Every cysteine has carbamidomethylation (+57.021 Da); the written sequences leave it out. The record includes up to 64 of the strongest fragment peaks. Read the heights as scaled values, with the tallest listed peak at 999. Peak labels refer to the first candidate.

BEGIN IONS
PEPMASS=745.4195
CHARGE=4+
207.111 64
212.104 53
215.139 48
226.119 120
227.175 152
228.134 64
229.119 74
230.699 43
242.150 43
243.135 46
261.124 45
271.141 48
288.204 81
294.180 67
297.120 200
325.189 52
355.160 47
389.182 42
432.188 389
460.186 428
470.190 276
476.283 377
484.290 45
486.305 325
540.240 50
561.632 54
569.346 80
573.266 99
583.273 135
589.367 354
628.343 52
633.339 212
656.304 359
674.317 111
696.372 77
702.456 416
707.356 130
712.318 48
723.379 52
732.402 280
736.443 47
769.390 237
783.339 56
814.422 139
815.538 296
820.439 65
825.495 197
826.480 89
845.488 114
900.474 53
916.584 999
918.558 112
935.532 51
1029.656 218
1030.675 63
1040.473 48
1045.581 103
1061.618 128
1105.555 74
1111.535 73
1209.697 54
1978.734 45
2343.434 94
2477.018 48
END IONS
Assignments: 288.204 (y2); 486.305 (y4); 633.339 (y5); 732.402 (y6); 845.488 (y7); 1045.581 (y9); 814.422 (y14²⁺); 227.175 (b2); 628.343 (y11-H2O²⁺)
Ranked matches:
1) LLAVEAGVSIATLLPQEDLEALVM(ox)PTLR	0.90
Modified residues: oxidation on M24; Monoisotopic mass: 2977.6410 Da; Mass error: +2.7 ppm; Intensity explained: 16%; Bonds covered: 8 of 27; Order not shown by the fragments: A3-L14, P15-L19, E20-A21, P25-T26, L27-R28

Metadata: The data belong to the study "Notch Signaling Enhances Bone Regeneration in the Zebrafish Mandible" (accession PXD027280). This sample is of Danio rerio origin. Homogenized mandible tissue protein (200 µg) digested by FASP with LysC and trypsin, C18 desalted; nanoUPLC 180 min reversed-phase gradient on Q Exactive HF, positive ESI, Top15 data-dependent HCD. Sample details: material: regenerating mandible tissue. Digest: trypsin. The measurements were made on Q Exactive HF. Peaks come from MaxQuant's processed lists, in which most multiply charged fragments are given as 1+.